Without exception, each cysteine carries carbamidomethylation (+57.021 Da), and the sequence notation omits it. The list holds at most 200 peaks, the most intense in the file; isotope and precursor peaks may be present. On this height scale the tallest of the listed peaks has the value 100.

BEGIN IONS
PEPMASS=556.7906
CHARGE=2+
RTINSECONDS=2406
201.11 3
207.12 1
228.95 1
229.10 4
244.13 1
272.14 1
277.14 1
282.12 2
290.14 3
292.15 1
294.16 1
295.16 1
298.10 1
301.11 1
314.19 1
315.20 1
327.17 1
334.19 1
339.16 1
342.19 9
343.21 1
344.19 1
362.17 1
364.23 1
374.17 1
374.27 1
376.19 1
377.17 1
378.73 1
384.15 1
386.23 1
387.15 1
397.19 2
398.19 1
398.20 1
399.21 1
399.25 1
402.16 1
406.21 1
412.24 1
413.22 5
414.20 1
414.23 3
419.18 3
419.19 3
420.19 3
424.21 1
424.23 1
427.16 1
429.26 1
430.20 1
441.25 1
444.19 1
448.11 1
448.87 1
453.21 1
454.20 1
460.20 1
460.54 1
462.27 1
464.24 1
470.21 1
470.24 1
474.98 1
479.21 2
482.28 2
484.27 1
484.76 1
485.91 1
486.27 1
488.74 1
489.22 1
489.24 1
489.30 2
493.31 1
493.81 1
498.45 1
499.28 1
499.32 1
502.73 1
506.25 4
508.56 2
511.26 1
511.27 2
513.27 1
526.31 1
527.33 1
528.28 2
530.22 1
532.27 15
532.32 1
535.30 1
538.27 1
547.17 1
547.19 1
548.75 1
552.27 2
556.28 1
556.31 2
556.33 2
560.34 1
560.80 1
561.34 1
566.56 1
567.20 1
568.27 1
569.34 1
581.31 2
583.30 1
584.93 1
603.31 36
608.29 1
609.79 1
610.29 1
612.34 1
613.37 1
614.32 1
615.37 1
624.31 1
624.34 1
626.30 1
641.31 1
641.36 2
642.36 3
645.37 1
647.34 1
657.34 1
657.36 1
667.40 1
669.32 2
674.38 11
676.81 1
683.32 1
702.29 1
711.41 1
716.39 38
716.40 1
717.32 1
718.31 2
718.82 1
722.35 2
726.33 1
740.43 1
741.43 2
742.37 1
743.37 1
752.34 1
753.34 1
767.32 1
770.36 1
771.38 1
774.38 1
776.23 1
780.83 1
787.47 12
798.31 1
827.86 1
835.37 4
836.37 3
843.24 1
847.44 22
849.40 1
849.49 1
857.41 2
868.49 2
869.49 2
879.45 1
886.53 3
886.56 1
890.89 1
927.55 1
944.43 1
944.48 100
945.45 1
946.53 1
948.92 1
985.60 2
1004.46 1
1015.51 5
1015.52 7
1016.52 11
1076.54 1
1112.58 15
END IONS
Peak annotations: internal-PM-CO = 201.11 | internal-PM = 229.10 | y2+ = 290.14 | internal-PML = 342.19 | b4+ = 397.19 | y3-NH3+ = 402.16 | internal-APML = 413.22 | internal-APML 13C = 414.23 | y3+ = 419.19 | y7++ = 424.23 | internal-PMLAI = 526.31 | y4+ = 532.27 | b6+ = 581.31 | y5+ = 603.31 | y6+ = 716.39 | y7+ = 847.44 | y8+ = 944.48 | y9+ = 1015.52
Leading candidate: PAPMLAIEDR, 99%
Modified residues: none
Calculated monoisotopic mass: 1111.5696 Da
Backbone bonds with an ion: 8 of 9
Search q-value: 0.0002
Source protein: PspA/IM30 family regulatory protein (CCNA_02447, A0A0H3CC43)
Protein positions: 233-242
Protein's organism: Caulobacter vibrioides
Measured neutral mass: 1111.567 Da

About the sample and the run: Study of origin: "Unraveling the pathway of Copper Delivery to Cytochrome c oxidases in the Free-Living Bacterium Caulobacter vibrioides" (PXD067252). The sample originates from Caulobacter vibrioides NA1000. Conditions of this sample: strain: NA1000; material: whole cells. Proteolysis: trypsin. The data come from timsTOF Pro.